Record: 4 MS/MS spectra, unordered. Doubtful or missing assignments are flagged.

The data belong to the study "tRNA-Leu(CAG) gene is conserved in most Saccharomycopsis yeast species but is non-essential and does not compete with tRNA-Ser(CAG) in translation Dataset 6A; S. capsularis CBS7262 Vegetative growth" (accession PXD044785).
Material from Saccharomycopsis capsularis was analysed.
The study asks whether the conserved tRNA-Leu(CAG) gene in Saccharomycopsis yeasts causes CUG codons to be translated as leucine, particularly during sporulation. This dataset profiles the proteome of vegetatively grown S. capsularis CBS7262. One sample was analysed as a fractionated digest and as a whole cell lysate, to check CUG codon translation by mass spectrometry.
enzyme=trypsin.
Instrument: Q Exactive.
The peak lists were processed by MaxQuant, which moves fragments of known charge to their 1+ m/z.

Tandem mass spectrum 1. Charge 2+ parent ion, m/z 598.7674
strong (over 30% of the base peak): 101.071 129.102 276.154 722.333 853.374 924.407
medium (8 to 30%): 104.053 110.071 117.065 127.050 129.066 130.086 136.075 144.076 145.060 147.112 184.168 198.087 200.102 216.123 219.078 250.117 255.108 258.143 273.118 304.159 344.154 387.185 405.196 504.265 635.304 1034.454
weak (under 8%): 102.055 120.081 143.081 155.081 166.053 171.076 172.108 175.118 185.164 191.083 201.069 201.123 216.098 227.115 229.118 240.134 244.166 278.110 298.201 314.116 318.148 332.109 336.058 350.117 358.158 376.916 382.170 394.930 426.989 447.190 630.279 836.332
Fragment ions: none
ID: not identified

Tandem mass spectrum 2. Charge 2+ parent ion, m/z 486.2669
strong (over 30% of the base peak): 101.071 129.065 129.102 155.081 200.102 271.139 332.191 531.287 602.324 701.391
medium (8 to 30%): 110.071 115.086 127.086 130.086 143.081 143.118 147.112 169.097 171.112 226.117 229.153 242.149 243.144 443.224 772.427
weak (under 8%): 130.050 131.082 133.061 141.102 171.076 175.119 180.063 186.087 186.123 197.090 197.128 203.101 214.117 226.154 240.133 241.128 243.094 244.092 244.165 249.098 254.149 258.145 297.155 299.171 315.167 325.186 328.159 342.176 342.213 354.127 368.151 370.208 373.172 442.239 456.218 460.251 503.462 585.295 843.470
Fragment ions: b3 at 200.10 | y6 at 602.32 | b2 at 129.07 | b4 at 271.14 | y7 at 701.39 | y5 at 531.29 | y3 at 332.19 | a2 at 101.07 | y1-H2O at 129.10 | a4 at 243.14 | y1 at 147.11 | int. AA at 143.08 | y8 at 772.43 | int. AV at 171.11 | int. AV-CO at 143.12 | y1-NH3 at 130.09 | y4-NH3 at 443.22 | int. AA-CO at 115.09 | int. AAV at 242.15 | y6-NH3 at 585.30 | y4-H2O at 442.24 | y4 at 460.25 | a5 at 342.21 | b5 at 370.21 | y2-NH3 at 258.15 | int. QG at 186.09 | y9 at 843.47 | y3-NH3 at 315.17 | int. AAQG at 328.16 | int. AAA at 214.12
ID: GAAAVAAQGQK (confidence 99%)
PTMs: none | Matched intensity: 73% | Residues the ladder does not order: G1-A2, G9-Q10

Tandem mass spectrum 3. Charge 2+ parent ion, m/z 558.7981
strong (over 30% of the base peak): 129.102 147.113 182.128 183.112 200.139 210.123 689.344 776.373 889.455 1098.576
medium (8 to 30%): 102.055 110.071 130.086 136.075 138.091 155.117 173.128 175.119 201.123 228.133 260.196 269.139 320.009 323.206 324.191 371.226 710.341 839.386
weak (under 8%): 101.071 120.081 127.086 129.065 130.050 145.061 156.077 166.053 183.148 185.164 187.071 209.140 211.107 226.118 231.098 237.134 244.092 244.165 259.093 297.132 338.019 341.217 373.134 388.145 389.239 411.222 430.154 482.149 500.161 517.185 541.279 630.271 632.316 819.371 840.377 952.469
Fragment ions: none
ID: unknown

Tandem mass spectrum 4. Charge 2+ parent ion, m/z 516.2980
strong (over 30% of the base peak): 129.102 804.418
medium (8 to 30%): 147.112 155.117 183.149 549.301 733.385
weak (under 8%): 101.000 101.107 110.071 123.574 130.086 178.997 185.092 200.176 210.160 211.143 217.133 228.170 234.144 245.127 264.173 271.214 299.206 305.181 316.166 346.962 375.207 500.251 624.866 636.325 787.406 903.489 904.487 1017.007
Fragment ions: y1-H2O at 129.10 | y8 at 804.42 | y7 at 733.39 | y5 at 549.30 | y1 at 147.11 | int. PF at 245.13 | y1-NH3 at 130.09 | b2 at 228.17 | a1 at 101.11 | y3 at 305.18 | int. PF-CO at 217.13 | y2 at 234.14 | int. APF at 316.17 | int. P[Oxidation]APFA at 500.25 | b3 at 299.21 | y9 at 903.49 | b2-NH3 at 211.14 | int. AP[Oxidation] at 185.09 | a3 at 271.21 | b2-H2O at 210.16 | a2 at 200.18
ID: KVAP[Oxidation]APFASK (confidence 65%)